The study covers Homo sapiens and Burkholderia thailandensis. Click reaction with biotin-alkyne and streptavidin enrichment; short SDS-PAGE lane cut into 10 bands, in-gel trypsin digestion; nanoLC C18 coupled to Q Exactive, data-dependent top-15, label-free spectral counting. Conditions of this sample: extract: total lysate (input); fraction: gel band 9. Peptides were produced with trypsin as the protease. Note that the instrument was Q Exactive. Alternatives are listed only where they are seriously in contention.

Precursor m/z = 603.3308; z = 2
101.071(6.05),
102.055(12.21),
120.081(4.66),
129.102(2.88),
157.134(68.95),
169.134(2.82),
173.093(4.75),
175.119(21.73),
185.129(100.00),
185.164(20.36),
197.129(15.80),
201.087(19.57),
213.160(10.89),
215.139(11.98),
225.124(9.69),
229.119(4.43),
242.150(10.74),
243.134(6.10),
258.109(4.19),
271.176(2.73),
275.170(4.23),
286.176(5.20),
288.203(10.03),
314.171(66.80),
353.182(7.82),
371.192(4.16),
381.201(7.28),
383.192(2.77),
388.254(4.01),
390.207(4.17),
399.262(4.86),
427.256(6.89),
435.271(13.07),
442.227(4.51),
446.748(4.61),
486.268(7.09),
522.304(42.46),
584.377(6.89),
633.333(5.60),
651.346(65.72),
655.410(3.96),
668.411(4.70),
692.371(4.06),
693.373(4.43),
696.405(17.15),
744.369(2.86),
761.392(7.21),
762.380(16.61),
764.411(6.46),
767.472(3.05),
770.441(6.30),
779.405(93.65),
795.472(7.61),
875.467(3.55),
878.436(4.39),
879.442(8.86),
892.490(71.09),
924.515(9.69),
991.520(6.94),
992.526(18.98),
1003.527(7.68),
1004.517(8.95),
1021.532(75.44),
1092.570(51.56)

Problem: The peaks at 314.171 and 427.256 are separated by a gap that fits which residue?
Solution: The gap amounts to 113.085; the matching residue is leucine or isoleucine (L/I) at residue mass 113.084.

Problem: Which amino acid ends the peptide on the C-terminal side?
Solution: Arginine, R.

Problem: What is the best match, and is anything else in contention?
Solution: IAELQESFLR
Certainty: 0.99

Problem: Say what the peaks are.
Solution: 101.071 Q immonium, 102.055 E immonium, 120.081 F immonium, 157.134 a2, 173.093 internal AE-28, 175.119 y1, 185.129 b2, 201.087 internal AE, 215.139 internal EL-28, 225.124 internal EL-18, 242.150 internal LQ, 243.134 internal EL, 258.109 internal QE, 271.176 y2-17, 286.176 a3, 288.203 y2, 314.171 b3, 353.182 internal ELQ-18, 371.192 internal ELQ, 381.201 y6-18^2, 390.207 y6^2, 399.262 a4, 427.256 b4, 435.271 y3, 442.227 internal AELQ, 446.748 y7^2, 522.304 y4, 633.333 y5-18, 651.346 y5, 761.392 y6-18, 762.380 y6-17, 779.405 y6, 875.467 y7-17, 892.490 y7, 1003.527 y8-18, 1021.532 y8, 1092.570 y9

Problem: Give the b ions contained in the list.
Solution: b2, b3 and b4.

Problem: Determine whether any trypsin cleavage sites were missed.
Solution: No site was missed.

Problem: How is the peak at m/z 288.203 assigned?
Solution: The ion y2 accounts for m/z 288.203: the last 2 residues (LR), charge 1+.